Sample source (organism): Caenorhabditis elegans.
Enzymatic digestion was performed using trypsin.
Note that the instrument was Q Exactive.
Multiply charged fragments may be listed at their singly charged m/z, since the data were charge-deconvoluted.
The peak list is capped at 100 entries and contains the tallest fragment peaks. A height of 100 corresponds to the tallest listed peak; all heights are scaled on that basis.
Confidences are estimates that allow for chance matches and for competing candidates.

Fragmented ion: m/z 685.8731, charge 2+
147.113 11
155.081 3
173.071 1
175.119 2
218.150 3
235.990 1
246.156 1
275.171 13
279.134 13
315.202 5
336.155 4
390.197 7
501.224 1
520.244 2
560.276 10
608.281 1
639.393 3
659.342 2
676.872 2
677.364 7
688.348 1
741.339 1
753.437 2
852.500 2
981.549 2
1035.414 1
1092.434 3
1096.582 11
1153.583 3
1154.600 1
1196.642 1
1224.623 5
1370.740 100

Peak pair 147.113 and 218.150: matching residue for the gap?
Delta = 71.037; match: alanine (A) (residue mass 71.037).

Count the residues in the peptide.
The peptide is 12 residues long.

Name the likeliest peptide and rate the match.
RLQQLNVEDGAK
Probability correct: 0.99
Alternative assignments: none in contention

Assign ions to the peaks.
147.113 (y1); 218.150 (y2); 275.171 (y3); 390.197 (y4); 639.393 (b5); 676.872 (p-H2O^2+); 677.364 (p-NH3^2+); 753.437 (b6); 852.500 (b7); 981.549 (b8); 1096.582 (b9); 1196.642 (a11); 1224.623 (b11); 1370.740 (p)

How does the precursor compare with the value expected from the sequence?
Since the calculated m/z is 685.8730, the error works out to +0.2 ppm.

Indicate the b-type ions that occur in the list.
b5, b6, b7, b8, b9 and b11.

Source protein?
Argonaute protein wago-1 (wago-1, Q21770), residues 50 to 61.